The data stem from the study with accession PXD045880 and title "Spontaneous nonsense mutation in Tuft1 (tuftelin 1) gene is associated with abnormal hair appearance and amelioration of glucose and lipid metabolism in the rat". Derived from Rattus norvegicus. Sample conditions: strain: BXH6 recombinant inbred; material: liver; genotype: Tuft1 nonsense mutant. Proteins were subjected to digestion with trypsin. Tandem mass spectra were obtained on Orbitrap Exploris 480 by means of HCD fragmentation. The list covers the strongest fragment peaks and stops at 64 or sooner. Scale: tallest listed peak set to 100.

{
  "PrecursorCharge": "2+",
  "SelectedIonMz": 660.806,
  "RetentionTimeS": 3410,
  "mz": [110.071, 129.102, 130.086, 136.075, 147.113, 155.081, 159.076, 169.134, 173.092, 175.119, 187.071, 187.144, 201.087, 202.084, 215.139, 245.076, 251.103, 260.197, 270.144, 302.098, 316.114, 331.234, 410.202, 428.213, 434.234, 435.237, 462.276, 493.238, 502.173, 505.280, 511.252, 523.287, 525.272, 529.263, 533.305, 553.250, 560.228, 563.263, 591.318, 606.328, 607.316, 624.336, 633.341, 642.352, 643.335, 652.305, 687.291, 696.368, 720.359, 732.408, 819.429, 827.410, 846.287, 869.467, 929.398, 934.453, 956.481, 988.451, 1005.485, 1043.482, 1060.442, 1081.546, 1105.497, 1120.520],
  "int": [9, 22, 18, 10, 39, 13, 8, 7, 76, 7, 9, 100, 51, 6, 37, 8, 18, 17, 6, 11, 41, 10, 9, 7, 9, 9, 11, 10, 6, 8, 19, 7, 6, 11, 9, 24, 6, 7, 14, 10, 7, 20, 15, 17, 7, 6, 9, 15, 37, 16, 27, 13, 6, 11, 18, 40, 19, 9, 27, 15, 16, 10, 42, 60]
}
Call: AEDADVEEMALK (confidence 99%)
Theoretical neutral mass: 1319.5915 Da; Bonds covered: 10 of 11; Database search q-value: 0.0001; Protein: O-phosphoseryl-tRNA(Sec) selenium transferase (Sepsecs, A6IJH3); Position in protein: 479-490; Organism: Rattus norvegicus; Precursor neutral mass: 1319.597 Da; Order not fixed by the main ion series: A1-E2
Annotated peaks: 147.113: y(1), 260.197: y(2), 331.234: y(3), 462.276: y(4), 591.318: y(5), 720.359: y(6), 819.429: y(7), 934.453: y(8), 1005.485: y(9), 1120.520: y(10), 201.087: b(2), 316.114: b(3), 502.173: b(5), 129.102: y(1)-H2O, 130.086: y(1)-NH3, 173.092: a(2), 159.076: internal DA-CO, 187.071: internal DA, 245.076: internal ED, 302.098: internal DAD